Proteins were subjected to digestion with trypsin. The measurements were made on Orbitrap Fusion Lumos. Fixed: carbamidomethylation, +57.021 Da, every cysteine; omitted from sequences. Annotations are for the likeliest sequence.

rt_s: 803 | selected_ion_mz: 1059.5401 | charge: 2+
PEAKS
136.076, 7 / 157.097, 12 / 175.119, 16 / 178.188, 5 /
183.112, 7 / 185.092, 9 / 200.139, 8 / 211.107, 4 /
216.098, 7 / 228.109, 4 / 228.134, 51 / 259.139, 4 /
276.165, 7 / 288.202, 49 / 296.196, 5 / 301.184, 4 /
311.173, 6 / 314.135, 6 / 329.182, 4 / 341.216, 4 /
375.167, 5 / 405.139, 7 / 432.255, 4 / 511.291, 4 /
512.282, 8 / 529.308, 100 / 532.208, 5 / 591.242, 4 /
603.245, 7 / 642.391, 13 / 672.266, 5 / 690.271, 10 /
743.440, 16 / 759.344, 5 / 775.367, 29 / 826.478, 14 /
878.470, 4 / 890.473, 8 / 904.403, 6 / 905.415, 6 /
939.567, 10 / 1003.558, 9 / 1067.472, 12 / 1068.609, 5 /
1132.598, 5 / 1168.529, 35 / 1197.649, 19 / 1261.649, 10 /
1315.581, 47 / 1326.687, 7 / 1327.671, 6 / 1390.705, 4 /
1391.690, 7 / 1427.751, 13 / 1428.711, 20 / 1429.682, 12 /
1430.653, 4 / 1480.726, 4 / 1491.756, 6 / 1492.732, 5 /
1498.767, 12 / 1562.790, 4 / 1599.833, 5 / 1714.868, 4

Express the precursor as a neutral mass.
From (m/z − 1.00728) × 2 we get 2117.066 Da.

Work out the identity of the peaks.
- y1, 175.119
- a2, 200.139
- b2-NH3, 211.107
- b2, 228.134
- y2-NH3, 259.139
- y2, 276.165
- internal INT-H2O, 311.173
- internal INT, 329.182
- b3, 341.216
- y4, 432.255
- y5-H2O, 511.291
- y5-NH3, 512.282
- y5, 529.308
- y6, 642.391
- y7, 743.440
- y8-CH4SO, 826.478
- y8, 890.473
- y9-CH4SO, 939.567
- y9, 1003.558
- y10-CH4SO, 1068.609
- y10, 1132.598
- y11-CH4SO, 1197.649
- y11, 1261.649
- y12-CH4SO, 1326.687
- y14-CH4SO, 1498.767

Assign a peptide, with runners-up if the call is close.
1. LNINTATEEELM(ox)TLPGVTR - secure, 99%

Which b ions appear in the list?
b2 and b3.

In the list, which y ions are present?
y1, y2, y4, y5, y6, y7, y8, y9, y10 and y11.

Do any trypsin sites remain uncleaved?
Count: 0.